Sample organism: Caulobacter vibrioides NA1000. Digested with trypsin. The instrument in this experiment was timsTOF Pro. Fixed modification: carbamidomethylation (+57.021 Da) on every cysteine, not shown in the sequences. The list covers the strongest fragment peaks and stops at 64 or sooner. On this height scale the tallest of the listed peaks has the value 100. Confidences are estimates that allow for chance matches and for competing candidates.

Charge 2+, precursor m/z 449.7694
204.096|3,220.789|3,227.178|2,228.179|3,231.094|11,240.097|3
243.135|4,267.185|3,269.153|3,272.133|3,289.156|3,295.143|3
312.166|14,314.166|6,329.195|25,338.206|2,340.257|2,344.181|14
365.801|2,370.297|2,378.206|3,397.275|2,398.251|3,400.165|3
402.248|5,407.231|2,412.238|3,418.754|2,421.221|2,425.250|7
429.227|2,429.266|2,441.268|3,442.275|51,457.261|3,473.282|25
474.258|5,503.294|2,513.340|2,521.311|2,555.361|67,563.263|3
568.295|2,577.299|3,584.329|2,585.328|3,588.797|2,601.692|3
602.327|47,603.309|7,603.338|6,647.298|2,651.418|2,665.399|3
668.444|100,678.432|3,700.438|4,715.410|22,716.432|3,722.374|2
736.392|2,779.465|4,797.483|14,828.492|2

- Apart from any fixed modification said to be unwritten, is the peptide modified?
  No modifications to list.

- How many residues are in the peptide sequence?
  8 residues in total.

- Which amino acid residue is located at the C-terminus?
  Arginine, i.e. R.

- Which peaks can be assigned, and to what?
  329.20,y3+
442.28,y4+
555.36,y5+
668.44,y6+
797.48,y7+
231.09,b2+
344.18,b3+
457.26,b4+
312.17,y3-NH3+
425.25,y4-NH3+
651.42,y6-NH3+
779.47,y7-H2O+
429.27,a4+
243.14,int EL
340.26,int LII

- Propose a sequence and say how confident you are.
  {"TELIIGPR": "almost certain"}
Looks chimeric with: ALIEALNR, charge 2, m/z 450.27; its peaks: y3+ 402.25, y4+ 473.28, y5+ 602.33, y6+ 715.41, y7+ 828.49